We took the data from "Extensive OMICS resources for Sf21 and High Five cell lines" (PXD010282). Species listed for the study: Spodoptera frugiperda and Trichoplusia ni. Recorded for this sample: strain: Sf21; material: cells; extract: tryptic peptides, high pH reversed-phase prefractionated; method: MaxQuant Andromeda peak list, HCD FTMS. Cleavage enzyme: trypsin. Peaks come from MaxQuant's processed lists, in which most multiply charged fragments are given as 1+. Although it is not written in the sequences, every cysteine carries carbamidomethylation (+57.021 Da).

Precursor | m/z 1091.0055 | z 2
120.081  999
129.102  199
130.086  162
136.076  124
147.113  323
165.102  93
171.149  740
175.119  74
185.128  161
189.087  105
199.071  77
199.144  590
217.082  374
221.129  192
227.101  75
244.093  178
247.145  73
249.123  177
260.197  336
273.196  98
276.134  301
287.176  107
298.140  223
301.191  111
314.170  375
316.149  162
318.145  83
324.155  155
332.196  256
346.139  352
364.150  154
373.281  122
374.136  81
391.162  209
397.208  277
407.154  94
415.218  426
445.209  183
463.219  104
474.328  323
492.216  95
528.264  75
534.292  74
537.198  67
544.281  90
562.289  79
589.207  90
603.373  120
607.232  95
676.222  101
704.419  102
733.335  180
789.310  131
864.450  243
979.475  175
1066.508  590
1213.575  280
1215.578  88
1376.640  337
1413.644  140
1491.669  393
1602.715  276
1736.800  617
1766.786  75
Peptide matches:
* VVDTFQDYFSDCTETIIK [99%]
Mods: only the fixed ones
Chemical formula: C97H145N21O34S
Calculated monoisotopic mass: 2179.9984 Da
Observed mass: 2179.996 Da
Order taken from the database: none
Ions assigned:
120.081  999 <immonium F>
129.102  199 <y1-H2O>
130.086  162 <y1-NH3>
136.076  124 <immonium Y>
147.113  323 <y1>
165.102  93 <n/a>
171.149  740 <a2>
175.119  74 <n/a>
185.128  161 <n/a>
189.087  105 <internal DT-CO>
199.071  77 <internal DT-H2O>
199.144  590 <b2>
217.082  374 <internal DT>
221.129  192 <internal TF-CO>
227.101  75 <n/a>
244.093  178 <internal QD>
247.145  73 <n/a>
249.123  177 <internal TF>
260.197  336 <y2>
273.196  98 <n/a>
276.134  301 <internal FQ>
287.176  107 <n/a>
298.140  223 <internal VDT-H2O>
301.191  111 <n/a>
314.170  375 <b3>
316.149  162 <internal VDT>
318.145  83 <n/a>
324.155  155 <n/a>
332.196  256 <n/a>
346.139  352 <internal DTF-H2O>
364.150  154 <internal DTF>
373.281  122 <y3>
374.136  81 <n/a>
391.162  209 <internal FQD>
397.208  277 <b4-H2O>
407.154  94 <internal QDY>
415.218  426 <b4>
445.209  183 <n/a>
463.219  104 <internal VDTF>
474.328  323 <y4>
492.216  95 <n/a>
528.264  75 <n/a>
534.292  74 <a5>
537.198  67 <n/a>
544.281  90 <b5-H2O>
562.289  79 <b5>
589.207  90 <n/a>
603.373  120 <y5>
607.232  95 <n/a>
676.222  101 <n/a>
704.419  102 <y6>
733.335  180 <n/a>
789.310  131 <n/a>
864.450  243 <y7>
979.475  175 <y8>
1066.508  590 <y9>
1213.575  280 <y10>
1215.578  88 <n/a>
1376.640  337 <y11>
1413.644  140 <n/a>
1491.669  393 <y12>
1602.715  276 <n/a>
1736.800  617 <n/a>
1766.786  75 <y14>